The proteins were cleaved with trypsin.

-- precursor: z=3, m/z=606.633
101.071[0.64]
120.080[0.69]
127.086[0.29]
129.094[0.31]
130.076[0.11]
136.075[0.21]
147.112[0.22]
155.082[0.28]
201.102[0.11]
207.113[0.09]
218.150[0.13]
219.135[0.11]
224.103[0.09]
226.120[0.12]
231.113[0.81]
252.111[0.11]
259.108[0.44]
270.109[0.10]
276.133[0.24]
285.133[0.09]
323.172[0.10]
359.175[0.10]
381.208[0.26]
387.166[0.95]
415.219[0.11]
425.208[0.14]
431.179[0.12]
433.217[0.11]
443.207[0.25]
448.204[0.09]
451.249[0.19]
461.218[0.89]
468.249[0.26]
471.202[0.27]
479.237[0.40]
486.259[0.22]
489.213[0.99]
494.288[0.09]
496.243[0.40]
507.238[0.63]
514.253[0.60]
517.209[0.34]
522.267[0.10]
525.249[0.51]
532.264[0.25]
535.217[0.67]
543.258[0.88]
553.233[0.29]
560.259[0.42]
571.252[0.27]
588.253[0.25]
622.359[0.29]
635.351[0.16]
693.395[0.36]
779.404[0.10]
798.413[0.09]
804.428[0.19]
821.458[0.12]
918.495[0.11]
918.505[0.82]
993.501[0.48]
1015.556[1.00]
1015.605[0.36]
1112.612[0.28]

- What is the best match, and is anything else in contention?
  {"[Gln->pyro-Glu]-QFQFDGPPPQAGAIYAK": "99%"}

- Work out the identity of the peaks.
  - y1, 147.11
- y2, 218.15
- y3, 381.21
- y6, 622.36
- y7, 693.40
- y8, 821.46
- y9, 918.51
- y10, 1015.56
- y11, 1112.61
- b2, 259.11
- b3, 387.17
- y8-NH3, 804.43
- y9-NH3^2+, 451.25
- b4-NH3, 517.21
- a2, 231.11
- a3, 359.18
- internal DGP, 270.11
- internal PPQ, 323.17
- internal PPQAGA, 522.27
- immonium Q, 101.07
- immonium F, 120.08
- immonium Y, 136.08

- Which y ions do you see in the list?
  y1, y2, y3, y6, y7, y8, y9, y10 and y11.

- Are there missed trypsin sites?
  There are none.